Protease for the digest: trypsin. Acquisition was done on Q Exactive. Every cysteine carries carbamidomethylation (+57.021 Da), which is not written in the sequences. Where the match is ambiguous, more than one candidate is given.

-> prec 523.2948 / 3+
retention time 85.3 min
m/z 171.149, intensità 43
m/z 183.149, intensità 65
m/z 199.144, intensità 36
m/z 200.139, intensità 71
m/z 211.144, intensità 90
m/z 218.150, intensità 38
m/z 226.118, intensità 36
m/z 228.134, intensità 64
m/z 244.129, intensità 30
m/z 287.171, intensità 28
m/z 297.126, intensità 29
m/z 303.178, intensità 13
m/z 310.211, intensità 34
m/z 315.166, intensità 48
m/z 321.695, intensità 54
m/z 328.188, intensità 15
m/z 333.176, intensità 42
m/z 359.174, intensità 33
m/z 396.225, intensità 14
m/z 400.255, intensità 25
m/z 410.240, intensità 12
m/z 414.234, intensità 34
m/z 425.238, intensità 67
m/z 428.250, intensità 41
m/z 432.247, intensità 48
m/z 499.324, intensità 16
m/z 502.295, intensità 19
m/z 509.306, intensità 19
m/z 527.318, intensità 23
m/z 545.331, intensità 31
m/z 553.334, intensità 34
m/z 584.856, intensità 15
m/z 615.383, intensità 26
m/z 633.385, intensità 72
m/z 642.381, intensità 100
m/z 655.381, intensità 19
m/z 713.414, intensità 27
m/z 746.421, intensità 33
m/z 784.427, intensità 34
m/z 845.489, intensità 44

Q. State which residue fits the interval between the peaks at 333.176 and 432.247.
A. Spacing 99.071 -> valine (V), residue mass 99.068.

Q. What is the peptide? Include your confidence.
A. IGSGLVQEAAPLVDKA [99%]

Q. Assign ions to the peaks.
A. 218.150 y2 +KA, 333.176 y3 +D, 432.247 y4 +V, 545.331 y5 +L, 642.381 y6 +P, 321.695 y6(2+), 713.414 y7 +A, 315.166 b4, 428.250 b5 +L, 527.318 b6 +V, 655.381 b7 +Q, 784.427 b8 +E, 200.139 y2-H2O, 414.234 y4-H2O, 410.240 b5-H2O, 509.306 b6-H2O, 287.171 a4, 400.255 a5, 499.324 a6, 310.211 internal PLV, 328.188 internal LVD, 425.238 internal PLVD, 553.334 internal PLVDK

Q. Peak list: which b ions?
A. b4, b5, b6, b7 and b8.

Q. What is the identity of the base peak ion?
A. Assignment for m/z 642.381: y6, i.e. the last 6 residues (PLVDKA), charge 1+.

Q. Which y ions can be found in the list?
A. y2, y3, y4, y5, y6 and y7.